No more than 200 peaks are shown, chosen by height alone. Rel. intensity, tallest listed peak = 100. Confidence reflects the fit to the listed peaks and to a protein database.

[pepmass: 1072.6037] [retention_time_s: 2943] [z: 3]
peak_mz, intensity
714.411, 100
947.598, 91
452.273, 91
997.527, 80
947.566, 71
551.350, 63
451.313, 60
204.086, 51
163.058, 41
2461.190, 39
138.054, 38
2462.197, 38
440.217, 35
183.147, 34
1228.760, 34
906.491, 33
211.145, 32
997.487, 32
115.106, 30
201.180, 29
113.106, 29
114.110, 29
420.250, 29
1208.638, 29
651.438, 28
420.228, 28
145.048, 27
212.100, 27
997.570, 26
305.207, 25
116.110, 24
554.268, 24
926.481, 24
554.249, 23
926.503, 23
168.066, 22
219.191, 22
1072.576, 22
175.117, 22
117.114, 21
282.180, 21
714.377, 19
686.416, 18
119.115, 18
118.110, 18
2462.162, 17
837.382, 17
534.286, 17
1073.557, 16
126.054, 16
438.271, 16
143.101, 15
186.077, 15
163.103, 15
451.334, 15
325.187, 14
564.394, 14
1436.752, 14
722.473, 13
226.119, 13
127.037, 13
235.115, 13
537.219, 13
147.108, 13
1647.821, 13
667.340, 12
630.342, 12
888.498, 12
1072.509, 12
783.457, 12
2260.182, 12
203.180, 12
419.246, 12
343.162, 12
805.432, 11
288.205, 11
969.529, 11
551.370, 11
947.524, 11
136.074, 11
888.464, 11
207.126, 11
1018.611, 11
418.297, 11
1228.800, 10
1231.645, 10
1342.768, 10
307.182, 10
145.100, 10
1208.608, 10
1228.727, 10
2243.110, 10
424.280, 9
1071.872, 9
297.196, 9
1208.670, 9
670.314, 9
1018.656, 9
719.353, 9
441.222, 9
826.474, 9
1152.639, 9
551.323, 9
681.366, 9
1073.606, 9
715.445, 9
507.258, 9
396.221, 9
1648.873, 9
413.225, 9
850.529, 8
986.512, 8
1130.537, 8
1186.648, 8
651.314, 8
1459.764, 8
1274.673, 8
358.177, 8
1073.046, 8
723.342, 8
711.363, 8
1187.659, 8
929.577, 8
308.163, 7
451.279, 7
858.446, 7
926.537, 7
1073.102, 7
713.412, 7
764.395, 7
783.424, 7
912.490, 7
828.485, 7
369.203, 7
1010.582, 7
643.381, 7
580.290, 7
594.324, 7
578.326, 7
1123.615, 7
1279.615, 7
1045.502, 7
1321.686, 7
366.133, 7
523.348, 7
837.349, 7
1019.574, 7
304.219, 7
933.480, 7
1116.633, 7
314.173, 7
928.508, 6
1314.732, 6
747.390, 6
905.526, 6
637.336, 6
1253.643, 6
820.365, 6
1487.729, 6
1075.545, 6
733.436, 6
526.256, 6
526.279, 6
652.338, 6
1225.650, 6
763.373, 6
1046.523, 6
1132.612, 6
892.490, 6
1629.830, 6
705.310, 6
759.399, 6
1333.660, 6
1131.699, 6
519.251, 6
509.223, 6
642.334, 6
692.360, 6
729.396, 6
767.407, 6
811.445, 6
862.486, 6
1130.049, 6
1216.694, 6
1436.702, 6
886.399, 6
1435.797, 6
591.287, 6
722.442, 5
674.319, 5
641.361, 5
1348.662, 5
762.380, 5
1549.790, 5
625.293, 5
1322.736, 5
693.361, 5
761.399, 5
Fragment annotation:
  451.313 y1
  564.394 y2
  651.438 y3
  722.473 y4
  850.529 y6
  947.598 y7
  1018.611 y8
  1131.699 y9
  1228.760 y10
  452.273 b1
  551.350 b2
  714.411 b3
  926.503 b5
  997.527 b6
  1208.638 b9
  1321.686 b10
  1436.752 b11
  1647.821 b13
  929.577 y7-H2O
  1629.830 b13-H2O
  424.280 a1
  523.348 a2
  686.416 a3
  969.529 a6
  226.119 internal-APG
  282.180 internal-PLA
  325.187 internal-NPL
  343.162 internal-IDN
  396.221 internal-NPLA
  438.271 internal-NPLI
  440.217 internal-IDNP
  136.074 Y immonium
  113.106 tag reporter
  114.110 tag reporter
  115.106 tag reporter
  116.110 tag reporter
  117.114 tag reporter
  118.110 tag reporter
  119.115 tag reporter
  441.222 internal-IDNP+i
First choice: (itraq8)-FVYPDAPGGIDNPLINPLAPGAASLK(itraq8) 99%
Cleavages seen: 18 of 25
Order not shown by the fragments: P4-D5, P7-G9, N12-P13, L14-N16, G21-A22

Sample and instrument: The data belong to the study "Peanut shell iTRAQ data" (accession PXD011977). Source organism: Arachis hypogaea. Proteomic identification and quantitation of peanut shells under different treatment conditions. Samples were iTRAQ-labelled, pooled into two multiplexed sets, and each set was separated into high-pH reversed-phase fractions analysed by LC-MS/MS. Experimental condition: run type: fraction series; material: shell; extract: high-pH reversed-phase peptide fraction; itraq channels: mixed treatment conditions. Digest: trypsin. Spectra from TripleTOF 5600.